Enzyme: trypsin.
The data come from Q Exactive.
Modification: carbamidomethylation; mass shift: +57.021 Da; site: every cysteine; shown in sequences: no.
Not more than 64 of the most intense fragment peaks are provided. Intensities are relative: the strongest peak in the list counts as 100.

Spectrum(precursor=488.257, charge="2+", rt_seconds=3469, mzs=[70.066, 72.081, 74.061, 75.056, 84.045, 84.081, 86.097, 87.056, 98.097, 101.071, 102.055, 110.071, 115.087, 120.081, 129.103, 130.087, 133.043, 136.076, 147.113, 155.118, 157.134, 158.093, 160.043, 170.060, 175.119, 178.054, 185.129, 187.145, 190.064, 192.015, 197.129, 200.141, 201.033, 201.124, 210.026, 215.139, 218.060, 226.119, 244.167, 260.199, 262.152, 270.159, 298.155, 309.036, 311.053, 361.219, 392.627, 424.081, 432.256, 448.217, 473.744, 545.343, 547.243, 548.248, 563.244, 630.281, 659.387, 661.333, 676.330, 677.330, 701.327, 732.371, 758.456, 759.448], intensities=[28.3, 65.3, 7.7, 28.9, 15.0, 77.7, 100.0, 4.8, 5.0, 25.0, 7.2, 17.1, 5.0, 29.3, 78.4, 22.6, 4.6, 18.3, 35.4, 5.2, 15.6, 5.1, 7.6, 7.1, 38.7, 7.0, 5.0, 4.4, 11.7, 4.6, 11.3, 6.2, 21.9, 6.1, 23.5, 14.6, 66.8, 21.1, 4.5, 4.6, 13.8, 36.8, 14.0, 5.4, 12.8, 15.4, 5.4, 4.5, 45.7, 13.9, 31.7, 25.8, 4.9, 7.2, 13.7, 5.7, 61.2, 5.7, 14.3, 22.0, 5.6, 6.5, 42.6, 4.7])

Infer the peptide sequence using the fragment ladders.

Precursor (2+) at m/z 488.257: neutral mass 974.499 Da.

y series, C-terminal end first, starting from the mass of water plus a proton (19.018):
y1 175.119: +156.101 = R
y2 262.152: +87.033 = S
y3 361.219: +99.067 = V
y4 432.256: +71.037 = A
y5 545.343: +113.087 = L/I
y6 659.387: +114.044 = N
y7 758.456: +99.069 = V
Difference between MH+ and the last y ion: 217.05 = tentatively C(+57.02) + G, order unknown

Partial sequence: (217.05 Da)VNLAVSR. L = Leu or Ile.

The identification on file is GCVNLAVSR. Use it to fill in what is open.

217.05 = GC[+57.0215] (calculated 217.052)
Calculated mass 974.497 Da; observed 974.499 Da.

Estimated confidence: 0.99
Peak identities:
  72.081 imm. V
  86.097 imm. L/I
  87.056 imm. N
  133.043 imm. C(cam)
  158.093 y1-NH3
  175.119 y1
  190.064 a2
  218.060 b2
  262.152 y2
  361.219 y3
  432.256 y4
  545.343 y5
  659.387 y6
  758.456 y7